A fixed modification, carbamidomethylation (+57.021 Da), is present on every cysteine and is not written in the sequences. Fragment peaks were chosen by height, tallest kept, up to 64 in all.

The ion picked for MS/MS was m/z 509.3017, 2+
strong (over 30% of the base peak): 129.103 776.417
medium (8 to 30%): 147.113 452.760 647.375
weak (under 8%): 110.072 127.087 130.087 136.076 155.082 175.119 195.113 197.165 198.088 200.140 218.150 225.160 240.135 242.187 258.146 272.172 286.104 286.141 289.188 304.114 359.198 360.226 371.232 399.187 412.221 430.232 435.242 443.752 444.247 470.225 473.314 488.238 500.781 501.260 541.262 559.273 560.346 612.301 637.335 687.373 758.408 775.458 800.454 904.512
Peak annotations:
y1-18 129.103
y1-17 130.087
y1 147.113
y2-18 200.140
y2 218.150
b2-17 225.160
KE-18 internal 240.135
b2 242.187
KE internal 258.146
ESS-18 internal 286.104
y3 289.188
ESS internal 304.114
y4 360.226
b3 371.232
y9-18(2+) 443.752
y9-17(2+) 444.247
y9(2+) 452.760
y5 473.314
y6 560.346
y7 647.375
y8-18 758.408
y8 776.417
b8 800.454
y9 904.512
Proposed sequence: LKESSIAAAK [secure, 99%]
Modifications: none
Formula: C44H80N12O15
Bonds covered: 9 of 9
From protein: Beta-ureidopropionase (100329149, D2Y5R5)
Protein positions: 39-48
Organism: Bombyx mori
Precursor neutral mass: 1016.589 Da

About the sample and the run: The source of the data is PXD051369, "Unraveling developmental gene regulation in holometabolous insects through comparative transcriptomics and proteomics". Biological source: Bombyx mori. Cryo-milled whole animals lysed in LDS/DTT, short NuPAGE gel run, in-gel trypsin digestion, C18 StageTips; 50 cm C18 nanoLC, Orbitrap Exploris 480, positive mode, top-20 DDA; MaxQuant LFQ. For digestion, trypsin was used. The peptide ions were fragmented by HCD; the mass spectrometer was Orbitrap Exploris 480.